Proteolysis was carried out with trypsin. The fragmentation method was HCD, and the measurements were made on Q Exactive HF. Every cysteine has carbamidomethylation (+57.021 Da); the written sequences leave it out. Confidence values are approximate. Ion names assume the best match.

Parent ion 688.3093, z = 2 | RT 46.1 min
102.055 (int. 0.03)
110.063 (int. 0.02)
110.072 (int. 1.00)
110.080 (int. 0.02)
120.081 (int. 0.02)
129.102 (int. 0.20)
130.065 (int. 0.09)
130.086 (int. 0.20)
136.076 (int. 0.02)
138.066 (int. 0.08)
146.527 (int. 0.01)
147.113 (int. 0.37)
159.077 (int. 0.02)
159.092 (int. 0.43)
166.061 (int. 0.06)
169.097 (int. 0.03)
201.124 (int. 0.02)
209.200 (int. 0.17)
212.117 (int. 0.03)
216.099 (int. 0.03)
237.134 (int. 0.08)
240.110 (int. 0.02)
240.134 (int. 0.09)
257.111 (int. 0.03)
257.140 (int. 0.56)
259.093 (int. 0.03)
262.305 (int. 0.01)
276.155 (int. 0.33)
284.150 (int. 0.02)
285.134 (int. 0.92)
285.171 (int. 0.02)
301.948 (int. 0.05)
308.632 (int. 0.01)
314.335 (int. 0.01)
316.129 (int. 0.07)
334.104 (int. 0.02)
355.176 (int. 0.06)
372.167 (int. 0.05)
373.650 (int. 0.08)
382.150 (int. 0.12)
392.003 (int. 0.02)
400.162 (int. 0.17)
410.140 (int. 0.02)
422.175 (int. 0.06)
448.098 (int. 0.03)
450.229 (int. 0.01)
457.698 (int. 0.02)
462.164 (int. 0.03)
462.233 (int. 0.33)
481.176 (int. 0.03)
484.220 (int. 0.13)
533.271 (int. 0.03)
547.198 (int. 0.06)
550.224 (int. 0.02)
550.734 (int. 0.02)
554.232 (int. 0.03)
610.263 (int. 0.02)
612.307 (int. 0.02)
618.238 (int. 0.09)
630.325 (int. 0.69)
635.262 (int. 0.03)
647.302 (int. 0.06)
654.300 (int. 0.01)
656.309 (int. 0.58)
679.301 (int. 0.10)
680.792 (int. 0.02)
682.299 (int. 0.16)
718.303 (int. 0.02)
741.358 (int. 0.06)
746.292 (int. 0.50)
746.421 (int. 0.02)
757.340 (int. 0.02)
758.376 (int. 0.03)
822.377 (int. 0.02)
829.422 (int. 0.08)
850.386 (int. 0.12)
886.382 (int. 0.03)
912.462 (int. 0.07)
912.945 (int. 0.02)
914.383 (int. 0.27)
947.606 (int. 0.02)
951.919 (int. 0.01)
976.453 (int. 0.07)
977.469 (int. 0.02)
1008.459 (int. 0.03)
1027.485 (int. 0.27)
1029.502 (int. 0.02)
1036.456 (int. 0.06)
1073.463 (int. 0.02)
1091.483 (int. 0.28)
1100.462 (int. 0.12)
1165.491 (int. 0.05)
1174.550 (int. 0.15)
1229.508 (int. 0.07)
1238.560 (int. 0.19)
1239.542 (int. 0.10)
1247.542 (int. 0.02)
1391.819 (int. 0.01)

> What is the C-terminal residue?
Residue: lysine (K).

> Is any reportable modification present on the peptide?
Modified: yes (oxidation on M4).

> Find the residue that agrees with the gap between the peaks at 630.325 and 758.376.
Gap: 128.051 | Match: glutamine (Q) | Residue mass: 128.059

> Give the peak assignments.
m/z 147.113: y1
m/z 276.155: y2
m/z 462.233: y3
m/z 533.271: y4
m/z 630.325: y5
m/z 758.376: y6
m/z 829.422: y7
m/z 976.453: y8
m/z 1091.483: y9
m/z 1238.560: y10
m/z 285.134: b2
m/z 400.162: b3
m/z 547.198: b4
m/z 618.238: b5
m/z 746.292: b6
m/z 373.650: b6++
m/z 422.175: b7++
m/z 914.383: b8
m/z 457.698: b8++
m/z 1100.462: b9
m/z 550.734: b9++
m/z 1229.508: b10
m/z 129.102: y1-H2O
m/z 130.086: y1-NH3
m/z 741.358: y6-NH3
m/z 912.462: y8-CH4SO
m/z 1027.485: y9-CH4SO
m/z 1073.463: y9-H2O
m/z 1174.550: y10-CH4SO
m/z 382.150: b3-H2O
m/z 554.232: b5-CH4SO
m/z 682.299: b6-CH4SO
m/z 850.386: b8-CH4SO
m/z 1036.456: b9-CH4SO
m/z 257.140: a2
m/z 372.167: a3
m/z 886.382: a8
m/z 656.309: precursor-CH4SO++
m/z 679.301: precursor-H2O++
m/z 169.097: internal-PA
m/z 316.129: internal-WE
m/z 334.104: internal-DM[+15.9949]A
m/z 355.176: internal-PAW
m/z 410.140: internal-FDM[+15.9949]
m/z 462.164: internal-DM[+15.9949]AQ
m/z 481.176: internal-FDM[+15.9949]A
m/z 484.220: internal-PAWE
m/z 102.055: E immonium
m/z 110.072: H immonium
m/z 120.081: F immonium
m/z 159.092: W immonium

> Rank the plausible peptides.
HFDM[+15.9949]AQPAWEK
Est. probability: 99%